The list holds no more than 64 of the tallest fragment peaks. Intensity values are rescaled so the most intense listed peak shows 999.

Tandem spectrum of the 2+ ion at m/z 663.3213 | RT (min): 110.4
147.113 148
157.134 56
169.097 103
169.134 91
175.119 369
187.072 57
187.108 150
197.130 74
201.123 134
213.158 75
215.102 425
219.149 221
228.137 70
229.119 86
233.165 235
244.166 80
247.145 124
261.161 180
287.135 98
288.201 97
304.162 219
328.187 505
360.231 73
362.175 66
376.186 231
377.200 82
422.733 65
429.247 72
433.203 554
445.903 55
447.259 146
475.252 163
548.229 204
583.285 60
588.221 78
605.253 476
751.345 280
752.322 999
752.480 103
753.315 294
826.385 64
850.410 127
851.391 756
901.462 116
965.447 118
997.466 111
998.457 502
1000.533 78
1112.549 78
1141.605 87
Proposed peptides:
1) VDLFVFGN[Deamidated]EER, 98%
PTMs: deamidation on N8
Elemental formula: C60H88N14O20
Theoretical neutral mass: 1324.6299 Da
Error: -1.4 ppm
Bonds covered: 9 of 10
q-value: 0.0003
Organism: Cupriavidus metallidurans
Measured neutral mass: 1324.628 Da
Order taken from the database: V1-D2
Assigned peaks:
175.119: y1
187.108: a2
201.123: internal DL-CO
215.102: b2
219.149: internal FV-CO
229.119: internal DL
233.165: internal LF-CO
247.145: internal FV
261.161: internal LF
287.135: y2-NH3
304.162: y2
328.187: b3
360.231: internal LFV
376.186: internal DLF
433.203: y3
447.259: a4
475.252: b4
548.229: y4
588.221: y5-NH3
605.253: y5
752.322: y6
851.391: y7
998.457: y8

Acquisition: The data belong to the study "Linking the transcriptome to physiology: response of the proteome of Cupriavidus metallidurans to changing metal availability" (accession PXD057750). Source organism: Cupriavidus metallidurans CH34. Conditions of this sample: medium: Tris-buffered mineral salt medium with sodium gluconate. For digestion, trypsin was used. Mass spectrometer: Orbitrap Exploris 480. Fragmentation method: HCD.